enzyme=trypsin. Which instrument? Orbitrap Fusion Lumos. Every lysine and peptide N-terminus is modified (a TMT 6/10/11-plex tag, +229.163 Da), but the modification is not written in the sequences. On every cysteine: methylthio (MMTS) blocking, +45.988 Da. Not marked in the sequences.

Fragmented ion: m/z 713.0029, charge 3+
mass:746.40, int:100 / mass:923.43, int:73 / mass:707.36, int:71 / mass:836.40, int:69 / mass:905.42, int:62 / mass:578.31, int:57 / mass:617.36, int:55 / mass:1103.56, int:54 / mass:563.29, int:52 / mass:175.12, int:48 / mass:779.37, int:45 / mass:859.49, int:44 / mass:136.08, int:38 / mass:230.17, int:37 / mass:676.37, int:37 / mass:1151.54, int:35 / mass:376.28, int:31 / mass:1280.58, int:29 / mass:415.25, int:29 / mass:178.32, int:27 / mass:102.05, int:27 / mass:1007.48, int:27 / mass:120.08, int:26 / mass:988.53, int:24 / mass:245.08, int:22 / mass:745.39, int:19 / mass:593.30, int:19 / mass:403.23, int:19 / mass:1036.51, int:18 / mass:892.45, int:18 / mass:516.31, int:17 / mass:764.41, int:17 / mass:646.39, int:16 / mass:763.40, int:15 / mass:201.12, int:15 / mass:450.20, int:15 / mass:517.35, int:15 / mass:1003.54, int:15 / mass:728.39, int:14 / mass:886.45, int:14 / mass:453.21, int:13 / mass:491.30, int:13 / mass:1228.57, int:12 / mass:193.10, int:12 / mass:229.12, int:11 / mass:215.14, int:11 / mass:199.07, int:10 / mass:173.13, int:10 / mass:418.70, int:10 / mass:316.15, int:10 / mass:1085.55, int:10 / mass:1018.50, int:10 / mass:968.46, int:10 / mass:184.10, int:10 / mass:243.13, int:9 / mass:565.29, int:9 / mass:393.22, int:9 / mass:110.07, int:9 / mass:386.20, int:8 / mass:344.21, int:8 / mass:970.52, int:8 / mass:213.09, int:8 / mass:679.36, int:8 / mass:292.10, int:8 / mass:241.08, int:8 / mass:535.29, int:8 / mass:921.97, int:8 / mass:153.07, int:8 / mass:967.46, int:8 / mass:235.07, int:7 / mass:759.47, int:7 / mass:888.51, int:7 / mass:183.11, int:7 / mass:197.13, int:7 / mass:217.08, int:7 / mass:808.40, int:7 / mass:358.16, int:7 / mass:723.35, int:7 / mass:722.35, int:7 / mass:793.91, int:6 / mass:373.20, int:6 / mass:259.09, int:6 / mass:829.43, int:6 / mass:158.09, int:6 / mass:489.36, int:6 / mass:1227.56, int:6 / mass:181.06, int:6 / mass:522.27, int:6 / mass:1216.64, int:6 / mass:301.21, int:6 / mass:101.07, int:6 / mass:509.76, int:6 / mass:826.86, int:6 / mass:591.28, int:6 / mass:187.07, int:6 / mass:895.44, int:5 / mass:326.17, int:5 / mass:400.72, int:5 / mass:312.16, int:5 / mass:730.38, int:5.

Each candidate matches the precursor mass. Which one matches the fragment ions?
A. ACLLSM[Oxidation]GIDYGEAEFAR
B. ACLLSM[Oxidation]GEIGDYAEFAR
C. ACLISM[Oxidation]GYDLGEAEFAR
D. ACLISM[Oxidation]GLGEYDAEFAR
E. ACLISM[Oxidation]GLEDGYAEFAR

ACLISM[Oxidation]GYDLGEAEFAR, choice C. Matched b and y ions: 13 for A, 11 for B, 15 for C, 11 for D and 11 for E.

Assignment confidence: very high, 99%
Interpreted peaks: 175.12 (y1), 393.22 (y3), 522.27 (y4), 593.30 (y5), 722.35 (y6), 779.37 (y7), 892.45 (y8), 1007.48 (y9), 1227.56 (y11), 301.21 (b1), 450.20 (b2), 563.29 (b3), 676.37 (b4), 763.40 (b5), 967.46 (b7), 158.09 (y1-NH3), 745.39 (b5-H2O), 535.29 (a3), 292.10 (internal SM[Oxidation]G), 102.05 (immonium E), 120.08 (immonium F), 136.08 (immonium Y), 230.17 (whole tag)